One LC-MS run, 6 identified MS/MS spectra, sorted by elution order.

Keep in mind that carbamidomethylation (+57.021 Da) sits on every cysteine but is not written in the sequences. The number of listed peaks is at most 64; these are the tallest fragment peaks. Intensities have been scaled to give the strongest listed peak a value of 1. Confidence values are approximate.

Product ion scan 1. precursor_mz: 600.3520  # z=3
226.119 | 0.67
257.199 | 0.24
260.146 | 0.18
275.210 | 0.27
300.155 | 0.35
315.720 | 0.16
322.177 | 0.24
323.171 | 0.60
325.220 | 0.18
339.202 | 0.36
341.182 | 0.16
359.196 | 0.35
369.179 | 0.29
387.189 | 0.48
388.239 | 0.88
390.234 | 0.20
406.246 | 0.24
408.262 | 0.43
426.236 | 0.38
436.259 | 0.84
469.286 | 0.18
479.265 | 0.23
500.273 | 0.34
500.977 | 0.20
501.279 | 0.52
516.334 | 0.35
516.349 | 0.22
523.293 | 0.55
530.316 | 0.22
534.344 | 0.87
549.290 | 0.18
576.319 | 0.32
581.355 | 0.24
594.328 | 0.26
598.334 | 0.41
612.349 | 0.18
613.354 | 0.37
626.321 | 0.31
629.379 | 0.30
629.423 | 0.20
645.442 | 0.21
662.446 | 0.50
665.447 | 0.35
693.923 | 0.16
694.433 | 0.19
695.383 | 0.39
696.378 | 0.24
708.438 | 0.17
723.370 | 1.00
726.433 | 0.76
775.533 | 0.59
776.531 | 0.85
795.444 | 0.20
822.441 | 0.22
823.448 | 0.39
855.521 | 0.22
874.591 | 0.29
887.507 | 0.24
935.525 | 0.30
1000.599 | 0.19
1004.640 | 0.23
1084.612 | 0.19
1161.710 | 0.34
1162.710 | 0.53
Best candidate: MAPPQISAEVLKKMKK (confidence 0.90)
Modified residues: none; Bonds covered: 7 of 15; Neutral mass: 1798.034 Da
Fragment annotation:
226.119 | 0.67 "unassigned"
257.199 | 0.24 "y(2)-H2O"
260.146 | 0.18 "unassigned"
275.210 | 0.27 "y(2)"
300.155 | 0.35 "unassigned"
315.720 | 0.16 "unassigned"
322.177 | 0.24 "unassigned"
323.171 | 0.60 "unassigned"
325.220 | 0.18 "unassigned"
339.202 | 0.36 "unassigned"
341.182 | 0.16 "unassigned"
359.196 | 0.35 "unassigned"
369.179 | 0.29 "unassigned"
387.189 | 0.48 "unassigned"
388.239 | 0.88 "y(3)-H2O"
390.234 | 0.20 "unassigned"
406.246 | 0.24 "y(3)"
408.262 | 0.43 "unassigned"
426.236 | 0.38 "unassigned"
436.259 | 0.84 "unassigned"
469.286 | 0.18 "unassigned"
479.265 | 0.23 "unassigned"
500.273 | 0.34 "unassigned"
500.977 | 0.20 "unassigned"
501.279 | 0.52 "unassigned"
516.334 | 0.35 "y(4)-H2O"
516.349 | 0.22 "unassigned"
523.293 | 0.55 "unassigned"
530.316 | 0.22 "unassigned"
534.344 | 0.87 "y(4)"
549.290 | 0.18 "unassigned"
576.319 | 0.32 "unassigned"
581.355 | 0.24 "y(10)(2+)"
594.328 | 0.26 "unassigned"
598.334 | 0.41 "unassigned"
612.349 | 0.18 "unassigned"
613.354 | 0.37 "unassigned"
626.321 | 0.31 "unassigned"
629.379 | 0.30 "y(11)-NH3(2+)"
629.423 | 0.20 "unassigned"
645.442 | 0.21 "unassigned"
662.446 | 0.50 "y(5)"
665.447 | 0.35 "unassigned"
693.923 | 0.16 "unassigned"
694.433 | 0.19 "unassigned"
695.383 | 0.39 "unassigned"
696.378 | 0.24 "unassigned"
708.438 | 0.17 "unassigned"
723.370 | 1.00 "unassigned"
726.433 | 0.76 "unassigned"
775.533 | 0.59 "y(6)"
776.531 | 0.85 "unassigned"
795.444 | 0.20 "unassigned"
822.441 | 0.22 "unassigned"
823.448 | 0.39 "unassigned"
855.521 | 0.22 "unassigned"
874.591 | 0.29 "y(7)"
887.507 | 0.24 "unassigned"
935.525 | 0.30 "unassigned"
1000.599 | 0.19 "unassigned"
1004.640 | 0.23 "unassigned"
1084.612 | 0.19 "unassigned"
1161.710 | 0.34 "y(10)"
1162.710 | 0.53 "unassigned"

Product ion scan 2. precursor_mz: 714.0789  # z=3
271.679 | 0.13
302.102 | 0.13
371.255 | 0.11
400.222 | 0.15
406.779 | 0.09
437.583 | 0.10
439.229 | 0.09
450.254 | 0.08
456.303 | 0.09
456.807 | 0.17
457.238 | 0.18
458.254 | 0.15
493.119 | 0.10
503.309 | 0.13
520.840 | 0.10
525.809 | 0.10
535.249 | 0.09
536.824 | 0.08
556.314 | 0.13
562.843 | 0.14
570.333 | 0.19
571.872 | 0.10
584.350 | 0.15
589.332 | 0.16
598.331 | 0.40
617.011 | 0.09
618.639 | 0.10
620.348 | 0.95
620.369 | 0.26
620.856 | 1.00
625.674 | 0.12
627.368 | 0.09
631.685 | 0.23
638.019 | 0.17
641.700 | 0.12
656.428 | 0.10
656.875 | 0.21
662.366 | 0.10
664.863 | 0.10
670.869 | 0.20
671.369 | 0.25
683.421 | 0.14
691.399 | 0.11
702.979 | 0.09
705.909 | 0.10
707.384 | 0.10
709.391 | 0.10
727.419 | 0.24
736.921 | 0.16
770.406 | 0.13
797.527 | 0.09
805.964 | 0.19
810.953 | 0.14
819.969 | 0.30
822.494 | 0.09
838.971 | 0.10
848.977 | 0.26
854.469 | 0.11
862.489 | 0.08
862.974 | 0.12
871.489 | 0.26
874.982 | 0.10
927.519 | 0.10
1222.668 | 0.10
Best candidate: TLRQAIRVEGDTLPSSKGVL (confidence 0.90)
Modified residues: none; Bonds covered: 6 of 19; Neutral mass: 2139.215 Da
Fragment annotation:
271.679 | 0.13 "unassigned"
302.102 | 0.13 "int EGD"
371.255 | 0.11 "unassigned"
400.222 | 0.15 "int PSSK"
406.779 | 0.09 "unassigned"
437.583 | 0.10 "unassigned"
439.229 | 0.09 "unassigned"
450.254 | 0.08 "unassigned"
456.303 | 0.09 "unassigned"
456.807 | 0.17 "unassigned"
457.238 | 0.18 "unassigned"
458.254 | 0.15 "unassigned"
493.119 | 0.10 "unassigned"
503.309 | 0.13 "unassigned"
520.840 | 0.10 "unassigned"
525.809 | 0.10 "b(9)-NH3(2+)"
535.249 | 0.09 "unassigned"
536.824 | 0.08 "unassigned"
556.314 | 0.13 "int PSSKGV"
562.843 | 0.14 "unassigned"
570.333 | 0.19 "b(5)"
571.872 | 0.10 "unassigned"
584.350 | 0.15 "unassigned"
589.332 | 0.16 "unassigned"
598.331 | 0.40 "unassigned"
617.011 | 0.09 "unassigned"
618.639 | 0.10 "unassigned"
620.348 | 0.95 "b(11)(2+)"
620.369 | 0.26 "unassigned"
620.856 | 1.00 "b(11)(2+) iso1"
625.674 | 0.12 "unassigned"
627.368 | 0.09 "unassigned"
631.685 | 0.23 "unassigned"
638.019 | 0.17 "unassigned"
641.700 | 0.12 "unassigned"
656.428 | 0.10 "unassigned"
656.875 | 0.21 "unassigned"
662.366 | 0.10 "b(12)-NH3(2+)"
664.863 | 0.10 "unassigned"
670.869 | 0.20 "b(12)(2+)"
671.369 | 0.25 "b(12)(2+) iso1"
683.421 | 0.14 "b(6)"
691.399 | 0.11 "unassigned"
702.979 | 0.09 "unassigned"
705.909 | 0.10 "unassigned"
707.384 | 0.10 "unassigned"
709.391 | 0.10 "unassigned"
727.419 | 0.24 "b(13)(2+)"
736.921 | 0.16 "unassigned"
770.406 | 0.13 "unassigned"
797.527 | 0.09 "unassigned"
805.964 | 0.19 "unassigned"
810.953 | 0.14 "b(15)-NH3(2+)"
819.969 | 0.30 "unassigned"
822.494 | 0.09 "b(7)-NH3"
838.971 | 0.10 "unassigned"
848.977 | 0.26 "unassigned"
854.469 | 0.11 "b(16)-NH3(2+)"
862.489 | 0.08 "unassigned"
862.974 | 0.12 "b(16)(2+)"
871.489 | 0.26 "unassigned"
874.982 | 0.10 "unassigned"
927.519 | 0.10 "unassigned"
1222.668 | 0.10 "b(11)-NH3"

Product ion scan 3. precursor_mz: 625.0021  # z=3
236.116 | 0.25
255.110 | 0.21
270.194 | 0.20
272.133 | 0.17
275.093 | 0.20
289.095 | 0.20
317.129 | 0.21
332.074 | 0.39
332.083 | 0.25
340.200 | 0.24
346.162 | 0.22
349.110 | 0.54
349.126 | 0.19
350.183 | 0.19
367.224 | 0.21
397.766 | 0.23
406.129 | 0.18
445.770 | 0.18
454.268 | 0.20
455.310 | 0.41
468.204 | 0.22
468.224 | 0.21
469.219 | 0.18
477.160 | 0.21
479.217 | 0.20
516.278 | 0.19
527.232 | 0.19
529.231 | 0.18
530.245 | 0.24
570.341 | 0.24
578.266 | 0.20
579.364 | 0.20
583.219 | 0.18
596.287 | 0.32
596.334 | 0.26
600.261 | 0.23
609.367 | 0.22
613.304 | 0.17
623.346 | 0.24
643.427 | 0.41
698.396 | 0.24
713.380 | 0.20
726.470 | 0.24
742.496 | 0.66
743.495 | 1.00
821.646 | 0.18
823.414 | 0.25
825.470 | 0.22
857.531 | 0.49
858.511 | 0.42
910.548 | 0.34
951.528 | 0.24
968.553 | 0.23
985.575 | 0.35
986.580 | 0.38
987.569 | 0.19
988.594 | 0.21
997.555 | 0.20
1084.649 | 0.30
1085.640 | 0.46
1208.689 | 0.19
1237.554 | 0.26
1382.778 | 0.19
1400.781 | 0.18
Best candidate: IAAGCGMQVQDVNRLLK (confidence 0.90)
Modified residues: only the fixed ones; Bonds covered: 7 of 16; Neutral mass: 1871.984 Da
Fragment annotation:
236.116 | 0.25 "unassigned"
255.110 | 0.21 "unassigned"
270.194 | 0.20 "unassigned"
272.133 | 0.17 "unassigned"
275.093 | 0.20 "unassigned"
289.095 | 0.20 "unassigned"
317.129 | 0.21 "unassigned"
332.074 | 0.39 "unassigned"
332.083 | 0.25 "unassigned"
340.200 | 0.24 "unassigned"
346.162 | 0.22 "unassigned"
349.110 | 0.54 "unassigned"
349.126 | 0.19 "unassigned"
350.183 | 0.19 "unassigned"
367.224 | 0.21 "unassigned"
397.766 | 0.23 "unassigned"
406.129 | 0.18 "unassigned"
445.770 | 0.18 "unassigned"
454.268 | 0.20 "unassigned"
455.310 | 0.41 "unassigned"
468.204 | 0.22 "unassigned"
468.224 | 0.21 "unassigned"
469.219 | 0.18 "unassigned"
477.160 | 0.21 "unassigned"
479.217 | 0.20 "unassigned"
516.278 | 0.19 "unassigned"
527.232 | 0.19 "unassigned"
529.231 | 0.18 "unassigned"
530.245 | 0.24 "b(6)"
570.341 | 0.24 "unassigned"
578.266 | 0.20 "unassigned"
579.364 | 0.20 "unassigned"
583.219 | 0.18 "unassigned"
596.287 | 0.32 "unassigned"
596.334 | 0.26 "unassigned"
600.261 | 0.23 "unassigned"
609.367 | 0.22 "unassigned"
613.304 | 0.17 "unassigned"
623.346 | 0.24 "unassigned"
643.427 | 0.41 "y(5)"
698.396 | 0.24 "unassigned"
713.380 | 0.20 "unassigned"
726.470 | 0.24 "unassigned"
742.496 | 0.66 "y(6)"
743.495 | 1.00 "unassigned"
821.646 | 0.18 "unassigned"
823.414 | 0.25 "unassigned"
825.470 | 0.22 "unassigned"
857.531 | 0.49 "y(7)"
858.511 | 0.42 "unassigned"
910.548 | 0.34 "unassigned"
951.528 | 0.24 "unassigned"
968.553 | 0.23 "y(8)-NH3"
985.575 | 0.35 "y(8)"
986.580 | 0.38 "y(8) iso1"
987.569 | 0.19 "unassigned"
988.594 | 0.21 "unassigned"
997.555 | 0.20 "unassigned"
1084.649 | 0.30 "y(9)"
1085.640 | 0.46 "unassigned"
1208.689 | 0.19 "unassigned"
1237.554 | 0.26 "unassigned"
1382.778 | 0.19 "y(12)-H2O"
1400.781 | 0.18 "y(12)"

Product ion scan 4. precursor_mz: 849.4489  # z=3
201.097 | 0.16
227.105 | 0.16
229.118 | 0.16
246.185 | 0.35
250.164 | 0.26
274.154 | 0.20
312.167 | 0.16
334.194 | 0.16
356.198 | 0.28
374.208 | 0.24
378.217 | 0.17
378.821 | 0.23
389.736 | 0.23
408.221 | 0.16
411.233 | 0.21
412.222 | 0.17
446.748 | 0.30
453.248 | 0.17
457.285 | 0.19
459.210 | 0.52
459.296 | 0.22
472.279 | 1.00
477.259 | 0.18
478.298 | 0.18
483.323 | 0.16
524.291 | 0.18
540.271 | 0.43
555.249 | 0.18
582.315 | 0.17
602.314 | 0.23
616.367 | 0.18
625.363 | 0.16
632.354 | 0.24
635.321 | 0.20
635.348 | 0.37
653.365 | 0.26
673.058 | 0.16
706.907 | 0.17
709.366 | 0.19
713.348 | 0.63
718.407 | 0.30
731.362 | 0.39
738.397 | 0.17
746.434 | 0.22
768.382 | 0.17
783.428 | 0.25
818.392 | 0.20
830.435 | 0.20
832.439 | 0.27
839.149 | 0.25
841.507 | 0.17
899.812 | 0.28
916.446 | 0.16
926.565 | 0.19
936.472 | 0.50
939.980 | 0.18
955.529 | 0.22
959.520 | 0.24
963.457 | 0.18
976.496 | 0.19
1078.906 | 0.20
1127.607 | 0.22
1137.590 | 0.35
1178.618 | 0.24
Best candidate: SGKTLDEVKPEIAELAETYPEVK (confidence 0.90)
Modified residues: none; Bonds covered: 10 of 22; Neutral mass: 2545.325 Da
Fragment annotation:
201.097 | 0.16 "unassigned"
227.105 | 0.16 "unassigned"
229.118 | 0.16 "unassigned"
246.185 | 0.35 "y(2)"
250.164 | 0.26 "unassigned"
274.154 | 0.20 "unassigned"
312.167 | 0.16 "unassigned"
334.194 | 0.16 "unassigned"
356.198 | 0.28 "b(4)-H2O"
374.208 | 0.24 "b(4)"
378.217 | 0.17 "unassigned"
378.821 | 0.23 "unassigned"
389.736 | 0.23 "unassigned"
408.221 | 0.16 "unassigned"
411.233 | 0.21 "unassigned"
412.222 | 0.17 "unassigned"
446.748 | 0.30 "unassigned"
453.248 | 0.17 "unassigned"
457.285 | 0.19 "unassigned"
459.210 | 0.52 "int TLDE"
459.296 | 0.22 "unassigned"
472.279 | 1.00 "y(4)"
477.259 | 0.18 "unassigned"
478.298 | 0.18 "unassigned"
483.323 | 0.16 "unassigned"
524.291 | 0.18 "unassigned"
540.271 | 0.43 "int PEIAE"
555.249 | 0.18 "unassigned"
582.315 | 0.17 "unassigned"
602.314 | 0.23 "b(6)"
616.367 | 0.18 "unassigned"
625.363 | 0.16 "unassigned"
632.354 | 0.24 "unassigned"
635.321 | 0.20 "unassigned"
635.348 | 0.37 "y(5)"
653.365 | 0.26 "unassigned"
673.058 | 0.16 "unassigned"
706.907 | 0.17 "unassigned"
709.366 | 0.19 "unassigned"
713.348 | 0.63 "b(7)-H2O"
718.407 | 0.30 "unassigned"
731.362 | 0.39 "b(7)"
738.397 | 0.17 "unassigned"
746.434 | 0.22 "unassigned"
768.382 | 0.17 "unassigned"
783.428 | 0.25 "unassigned"
818.392 | 0.20 "unassigned"
830.435 | 0.20 "b(8)"
832.439 | 0.27 "b(16)-H2O(2+)"
839.149 | 0.25 "unassigned"
841.507 | 0.17 "unassigned"
899.812 | 0.28 "unassigned"
916.446 | 0.16 "unassigned"
926.565 | 0.19 "unassigned"
936.472 | 0.50 "y(8)"
939.980 | 0.18 "unassigned"
955.529 | 0.22 "unassigned"
959.520 | 0.24 "unassigned"
963.457 | 0.18 "unassigned"
976.496 | 0.19 "unassigned"
1078.906 | 0.20 "unassigned"
1127.607 | 0.22 "unassigned"
1137.590 | 0.35 "y(20)(2+)"
1178.618 | 0.24 "y(10)"

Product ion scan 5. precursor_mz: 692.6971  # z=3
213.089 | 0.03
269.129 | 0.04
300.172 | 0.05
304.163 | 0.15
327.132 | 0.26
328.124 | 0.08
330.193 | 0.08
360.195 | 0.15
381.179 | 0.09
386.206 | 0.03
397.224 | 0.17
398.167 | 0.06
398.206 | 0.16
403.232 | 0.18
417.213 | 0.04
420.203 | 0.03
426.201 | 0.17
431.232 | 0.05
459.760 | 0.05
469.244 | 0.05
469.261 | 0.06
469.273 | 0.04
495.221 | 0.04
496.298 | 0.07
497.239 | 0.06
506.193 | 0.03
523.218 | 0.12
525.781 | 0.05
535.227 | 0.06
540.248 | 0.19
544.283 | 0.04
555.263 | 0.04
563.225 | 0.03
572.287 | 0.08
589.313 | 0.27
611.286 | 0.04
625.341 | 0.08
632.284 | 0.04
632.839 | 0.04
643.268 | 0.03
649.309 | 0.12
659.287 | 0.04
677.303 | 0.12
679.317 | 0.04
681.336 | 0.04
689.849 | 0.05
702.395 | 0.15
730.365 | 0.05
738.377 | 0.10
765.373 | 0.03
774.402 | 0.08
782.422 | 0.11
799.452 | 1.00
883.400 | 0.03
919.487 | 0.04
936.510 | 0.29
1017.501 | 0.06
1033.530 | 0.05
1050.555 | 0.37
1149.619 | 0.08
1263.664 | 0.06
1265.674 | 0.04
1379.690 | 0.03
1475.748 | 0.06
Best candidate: GIPVYAPDNVNHPLWVER (confidence 0.99)
Modified residues: none; Bonds covered: 11 of 17; Neutral mass: 2075.069 Da
Fragment annotation:
213.089 | 0.03 "int PD"
269.129 | 0.04 "unassigned"
300.172 | 0.05 "int LW"
304.163 | 0.15 "y(2)"
327.132 | 0.26 "int PDN"
328.124 | 0.08 "unassigned"
330.193 | 0.08 "unassigned"
360.195 | 0.15 "int PVY"
381.179 | 0.09 "unassigned"
386.206 | 0.03 "y(3)-NH3"
397.224 | 0.17 "int PLW"
398.167 | 0.06 "int APDN"
398.206 | 0.16 "unassigned"
403.232 | 0.18 "y(3)"
417.213 | 0.04 "unassigned"
420.203 | 0.03 "unassigned"
426.201 | 0.17 "int PDNV"
431.232 | 0.05 "int PVYA"
459.760 | 0.05 "unassigned"
469.244 | 0.05 "unassigned"
469.261 | 0.06 "unassigned"
469.273 | 0.04 "unassigned"
495.221 | 0.04 "unassigned"
496.298 | 0.07 "int PLWV"
497.239 | 0.06 "unassigned"
506.193 | 0.03 "unassigned"
523.218 | 0.12 "unassigned"
525.781 | 0.05 "y(8)(2+)"
535.227 | 0.06 "unassigned"
540.248 | 0.19 "int PDNVN"
544.283 | 0.04 "unassigned"
555.263 | 0.04 "unassigned"
563.225 | 0.03 "unassigned"
572.287 | 0.08 "y(4)-NH3"
589.313 | 0.27 "y(4)"
611.286 | 0.04 "unassigned"
625.341 | 0.08 "int PLWVE"
632.284 | 0.04 "unassigned"
632.839 | 0.04 "unassigned"
643.268 | 0.03 "unassigned"
649.309 | 0.12 "unassigned"
659.287 | 0.04 "unassigned"
677.303 | 0.12 "int PDNVNH"
679.317 | 0.04 "unassigned"
681.336 | 0.04 "y(11)-NH3(2+)"
689.849 | 0.05 "y(11)(2+)"
702.395 | 0.15 "y(5)"
730.365 | 0.05 "unassigned"
738.377 | 0.10 "y(12)(2+)"
765.373 | 0.03 "unassigned"
774.402 | 0.08 "unassigned"
782.422 | 0.11 "y(6)-NH3"
799.452 | 1.00 "y(6)"
883.400 | 0.03 "unassigned"
919.487 | 0.04 "y(7)-NH3"
936.510 | 0.29 "y(7)"
1017.501 | 0.06 "unassigned"
1033.530 | 0.05 "y(8)-NH3"
1050.555 | 0.37 "y(8)"
1149.619 | 0.08 "y(9)"
1263.664 | 0.06 "y(10)"
1265.674 | 0.04 "unassigned"
1379.690 | 0.03 "unassigned"
1475.748 | 0.06 "y(12)"

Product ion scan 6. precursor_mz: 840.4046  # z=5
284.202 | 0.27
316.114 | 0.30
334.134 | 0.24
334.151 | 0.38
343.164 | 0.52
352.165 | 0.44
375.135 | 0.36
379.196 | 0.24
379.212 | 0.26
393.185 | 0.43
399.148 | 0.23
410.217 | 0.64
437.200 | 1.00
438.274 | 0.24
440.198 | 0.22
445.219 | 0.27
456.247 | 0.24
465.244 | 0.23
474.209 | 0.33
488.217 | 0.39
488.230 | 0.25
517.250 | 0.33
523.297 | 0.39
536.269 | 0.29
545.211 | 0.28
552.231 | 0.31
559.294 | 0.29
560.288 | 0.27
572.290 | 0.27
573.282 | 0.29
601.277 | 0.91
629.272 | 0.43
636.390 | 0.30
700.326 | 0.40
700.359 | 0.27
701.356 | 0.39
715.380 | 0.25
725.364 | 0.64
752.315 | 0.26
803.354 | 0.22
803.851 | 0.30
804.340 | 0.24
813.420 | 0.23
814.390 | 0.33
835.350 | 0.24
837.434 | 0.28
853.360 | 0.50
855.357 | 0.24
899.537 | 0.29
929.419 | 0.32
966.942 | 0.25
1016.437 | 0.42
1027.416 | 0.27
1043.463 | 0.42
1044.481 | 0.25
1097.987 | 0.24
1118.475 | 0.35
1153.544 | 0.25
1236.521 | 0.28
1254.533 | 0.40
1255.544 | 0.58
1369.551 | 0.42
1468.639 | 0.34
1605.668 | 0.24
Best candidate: IIGATAHYVNDNLDEGPIIMQDVIHVDHTYTAEDMMR (confidence 0.90)
Modified residues: none; Bonds covered: 11 of 36; Neutral mass: 4196.987 Da
Fragment annotation:
284.202 | 0.27 "b(3)"
316.114 | 0.30 "int AED"
334.134 | 0.24 "unassigned"
334.151 | 0.38 "unassigned"
343.164 | 0.52 "int DNL"
352.165 | 0.44 "int HVD"
375.135 | 0.36 "int MQD"
379.196 | 0.24 "unassigned"
379.212 | 0.26 "unassigned"
393.185 | 0.43 "unassigned"
399.148 | 0.23 "unassigned"
410.217 | 0.64 "unassigned"
437.200 | 1.00 "y(3)"
438.274 | 0.24 "b(5)-H2O"
440.198 | 0.22 "unassigned"
445.219 | 0.27 "unassigned"
456.247 | 0.24 "int QDVI"
465.244 | 0.23 "unassigned"
474.209 | 0.33 "int MQDV"
488.217 | 0.39 "unassigned"
488.230 | 0.25 "unassigned"
517.250 | 0.33 "unassigned"
523.297 | 0.39 "unassigned"
536.269 | 0.29 "unassigned"
545.211 | 0.28 "unassigned"
552.231 | 0.31 "y(4)"
559.294 | 0.29 "unassigned"
560.288 | 0.27 "unassigned"
572.290 | 0.27 "unassigned"
573.282 | 0.29 "unassigned"
601.277 | 0.91 "unassigned"
629.272 | 0.43 "unassigned"
636.390 | 0.30 "unassigned"
700.326 | 0.40 "unassigned"
700.359 | 0.27 "unassigned"
701.356 | 0.39 "unassigned"
715.380 | 0.25 "unassigned"
725.364 | 0.64 "unassigned"
752.315 | 0.26 "y(6)"
803.354 | 0.22 "y(13)(2+)"
803.851 | 0.30 "y(13)(2+) iso1"
804.340 | 0.24 "unassigned"
813.420 | 0.23 "unassigned"
814.390 | 0.33 "unassigned"
835.350 | 0.24 "y(7)-H2O"
837.434 | 0.28 "unassigned"
853.360 | 0.50 "y(7)"
855.357 | 0.24 "unassigned"
899.537 | 0.29 "unassigned"
929.419 | 0.32 "unassigned"
966.942 | 0.25 "y(16)(2+)"
1016.437 | 0.42 "y(8)"
1027.416 | 0.27 "unassigned"
1043.463 | 0.42 "unassigned"
1044.481 | 0.25 "unassigned"
1097.987 | 0.24 "unassigned"
1118.475 | 0.35 "unassigned"
1153.544 | 0.25 "unassigned"
1236.521 | 0.28 "y(10)-H2O"
1254.533 | 0.40 "y(10)"
1255.544 | 0.58 "y(10) iso1"
1369.551 | 0.42 "y(11)"
1468.639 | 0.34 "y(12)"
1605.668 | 0.24 "y(13)"

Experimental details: Digestion of the proteins employed trypsin.